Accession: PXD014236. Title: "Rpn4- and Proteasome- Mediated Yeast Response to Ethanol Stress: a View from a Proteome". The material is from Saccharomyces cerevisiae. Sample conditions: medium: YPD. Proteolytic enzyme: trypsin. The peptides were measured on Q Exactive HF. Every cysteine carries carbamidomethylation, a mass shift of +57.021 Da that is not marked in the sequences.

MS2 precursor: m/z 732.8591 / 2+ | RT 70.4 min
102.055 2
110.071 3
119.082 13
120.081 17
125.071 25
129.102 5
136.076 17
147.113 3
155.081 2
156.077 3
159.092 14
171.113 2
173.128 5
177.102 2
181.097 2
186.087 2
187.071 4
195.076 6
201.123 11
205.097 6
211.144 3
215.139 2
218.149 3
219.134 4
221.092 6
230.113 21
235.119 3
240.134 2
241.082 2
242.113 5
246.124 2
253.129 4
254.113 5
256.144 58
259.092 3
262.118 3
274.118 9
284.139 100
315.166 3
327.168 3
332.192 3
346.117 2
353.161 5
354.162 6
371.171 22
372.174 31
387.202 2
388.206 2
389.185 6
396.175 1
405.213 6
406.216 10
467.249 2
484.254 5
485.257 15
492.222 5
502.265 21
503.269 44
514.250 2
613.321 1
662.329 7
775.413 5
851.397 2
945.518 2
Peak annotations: 147.11 (y1), 218.15 (y2), 332.19 (y3), 492.22 (y4), 662.33 (y6), 775.41 (y7), 388.21 (y7++), 945.52 (y9), 205.10 (b2), 262.12 (b3), 129.10 (y1-H2O), 201.12 (y2-NH3), 315.17 (y3-NH3), 177.10 (a2), 102.06 (E immonium), 120.08 (F immonium)
Proposed peptide: FGGEEGLLGLCNAK
Probability correct: 90%
Other candidates: none
Modified residues: only the fixed ones; Bond coverage: 9 of 13; Measured neutral mass: 1463.704 Da; Order taken from the database: F1-G2, G6-L7, G9-L10